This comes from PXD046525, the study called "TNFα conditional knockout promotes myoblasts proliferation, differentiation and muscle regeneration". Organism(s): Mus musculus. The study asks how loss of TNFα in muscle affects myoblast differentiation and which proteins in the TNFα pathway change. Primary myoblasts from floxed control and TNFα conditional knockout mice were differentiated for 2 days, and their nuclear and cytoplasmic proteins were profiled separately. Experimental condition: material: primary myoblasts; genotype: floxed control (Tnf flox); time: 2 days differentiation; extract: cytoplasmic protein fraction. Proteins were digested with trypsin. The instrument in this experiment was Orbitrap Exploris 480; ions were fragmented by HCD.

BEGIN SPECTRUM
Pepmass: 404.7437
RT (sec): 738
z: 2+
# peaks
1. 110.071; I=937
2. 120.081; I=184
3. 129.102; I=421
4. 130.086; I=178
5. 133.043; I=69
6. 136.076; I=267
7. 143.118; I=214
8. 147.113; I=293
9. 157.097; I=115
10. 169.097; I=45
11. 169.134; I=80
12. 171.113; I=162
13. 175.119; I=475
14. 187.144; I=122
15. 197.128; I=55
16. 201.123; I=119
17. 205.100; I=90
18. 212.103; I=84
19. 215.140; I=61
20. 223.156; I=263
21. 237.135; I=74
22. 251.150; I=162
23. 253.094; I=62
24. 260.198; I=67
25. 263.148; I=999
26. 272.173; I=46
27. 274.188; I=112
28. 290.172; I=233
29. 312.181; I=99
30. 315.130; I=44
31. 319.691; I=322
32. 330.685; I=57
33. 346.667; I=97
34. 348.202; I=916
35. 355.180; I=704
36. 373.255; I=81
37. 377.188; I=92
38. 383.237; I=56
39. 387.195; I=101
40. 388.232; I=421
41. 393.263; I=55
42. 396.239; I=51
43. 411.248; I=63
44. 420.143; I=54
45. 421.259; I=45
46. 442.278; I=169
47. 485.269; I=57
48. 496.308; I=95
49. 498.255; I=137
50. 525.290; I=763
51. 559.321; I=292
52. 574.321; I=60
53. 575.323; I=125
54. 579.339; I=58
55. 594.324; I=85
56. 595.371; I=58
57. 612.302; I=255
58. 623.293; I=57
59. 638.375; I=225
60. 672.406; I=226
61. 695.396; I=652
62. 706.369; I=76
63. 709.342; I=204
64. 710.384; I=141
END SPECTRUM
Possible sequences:
1) LGLHNVR (prob. 99%)
Formula: C35H61N13O9; Error: +1.6 ppm; Intensity explained: 52%; Measured neutral mass: 807.473 Da; Cleavage: one end was not made by the enzyme
Assignments:
ion	m/z
immonium H	110.07
a2	143.12
b2	171.11
y1	175.12
int LH-CO	223.16
int LH	251.15
y4^2	263.15
y2	274.19
y5^2	319.69
y6^2	348.20
y3	388.23
a4	393.26
b4	421.26
y4	525.29
y5	638.38
y6	695.40